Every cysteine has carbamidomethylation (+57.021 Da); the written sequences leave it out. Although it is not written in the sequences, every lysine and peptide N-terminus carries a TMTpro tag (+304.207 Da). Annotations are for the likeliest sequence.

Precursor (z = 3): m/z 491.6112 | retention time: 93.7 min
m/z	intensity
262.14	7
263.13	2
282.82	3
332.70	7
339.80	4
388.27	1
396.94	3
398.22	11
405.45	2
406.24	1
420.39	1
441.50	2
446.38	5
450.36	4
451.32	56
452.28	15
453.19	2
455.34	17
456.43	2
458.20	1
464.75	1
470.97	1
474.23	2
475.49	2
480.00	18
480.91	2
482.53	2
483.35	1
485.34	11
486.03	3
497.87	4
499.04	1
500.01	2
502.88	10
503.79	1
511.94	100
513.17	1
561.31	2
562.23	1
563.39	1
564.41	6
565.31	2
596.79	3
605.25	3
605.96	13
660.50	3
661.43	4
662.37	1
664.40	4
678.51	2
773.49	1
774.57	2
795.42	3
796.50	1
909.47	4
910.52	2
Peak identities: 451.32 = y1+; 564.41 = y2+; 282.82 = y2++; 678.51 = y3+; 339.80 = y3++; 405.45 = y4++; 664.40 = b3+; 795.42 = b4+; 398.22 = b4++; 909.47 = b5+; 455.34 = b5++; 511.94 = b6++; 660.50 = y3-H2O+; 661.43 = y3-NH3+; 446.38 = b5-H2O++; 565.31 = y2+ iso1; 662.37 = y3-NH3+ iso1; 796.50 = b4+ iso1; 910.52 = b5+ iso1
Peptide call: M[Oxidation]PDMNIK [very strong, 99%]
Modified residues: oxidation on M1
Molecular formula: C51[13C]14H111N11[15N]4O18S2
Precursor mass error: +6.4 ppm
Intensity explained: 63%
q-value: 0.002
From protein: Neuroblast differentiation-associated protein AHNAK (AHNAK, Q09666)
Precursor neutral mass: 1471.812 Da
Residues whose order the peaks leave open: M1-D3

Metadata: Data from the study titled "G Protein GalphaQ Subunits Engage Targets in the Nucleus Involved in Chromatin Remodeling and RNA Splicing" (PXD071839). Taxon: Homo sapiens. Proteins were digested with trypsin. Spectra from Orbitrap Fusion, fragmentation method CID. Fragment m/z values are accurate only to about 0.5.